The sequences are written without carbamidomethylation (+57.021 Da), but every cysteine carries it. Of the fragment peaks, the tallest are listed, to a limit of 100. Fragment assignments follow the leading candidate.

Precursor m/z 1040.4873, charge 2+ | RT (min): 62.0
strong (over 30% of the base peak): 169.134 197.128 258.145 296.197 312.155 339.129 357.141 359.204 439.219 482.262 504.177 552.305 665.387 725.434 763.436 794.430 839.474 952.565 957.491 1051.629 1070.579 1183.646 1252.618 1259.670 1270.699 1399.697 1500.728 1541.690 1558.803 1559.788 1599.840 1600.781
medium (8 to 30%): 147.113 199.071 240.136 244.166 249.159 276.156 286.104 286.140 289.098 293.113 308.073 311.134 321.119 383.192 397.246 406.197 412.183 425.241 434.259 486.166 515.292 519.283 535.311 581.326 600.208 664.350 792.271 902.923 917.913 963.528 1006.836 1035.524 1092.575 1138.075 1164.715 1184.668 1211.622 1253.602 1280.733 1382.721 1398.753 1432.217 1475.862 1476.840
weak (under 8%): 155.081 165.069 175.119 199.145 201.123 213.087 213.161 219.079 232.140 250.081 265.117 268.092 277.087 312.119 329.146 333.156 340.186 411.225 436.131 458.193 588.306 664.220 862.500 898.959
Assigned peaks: 147.11 [y1 +K], 276.16 [y2 +E], 439.22 [y3 +Y], 552.31 [y4 +L], 665.39 [y5 +L], 794.43 [y6 +E], 957.49 [y7 +Y], 1070.58 [y8 +L], 1270.70 [y10 +SL], 1398.75 [y11 +Q], 258.15 [y2-H2O], 199.07 [b2-H2O], 286.10 [b3-H2O], 357.14 [b4-H2O], 504.18 [b5-H2O], 792.27 [b7-H2O], 406.20 [int LYE], 436.13 [int M(ox)CQ], 519.28 [int LLYE]
First choice: ESSAM(ox)CQSLLYELLYEK
Conf.: near certain
Alternative assignments: none in contention
Molecular formula: C90H142N20O32S2
Calculated monoisotopic mass: 2078.9540 Da
Mass error: +2.9 ppm
Matched intensity: 32%
Cleavages seen: 10 of 16
Protein match: OTU domain-containing protein 4 (OTUD4, Q01804)
Taxon: Homo sapiens
Residues the ladder does not order: E1-C6, S8-L9

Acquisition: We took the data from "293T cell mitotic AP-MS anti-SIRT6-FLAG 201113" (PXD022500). organism=Homo sapiens. Conditions of this sample: strain: HEK293T; material: cells; treatment: paclitaxel (mitotic arrest); time: mitosis; medium: DMEM with 10% fetal bovine serum; extract: anti-FLAG immunoprecipitation, in-gel digest. Proteolysis: trypsin. The peptide ions were fragmented by HCD; the mass spectrometer was Q Exactive HF.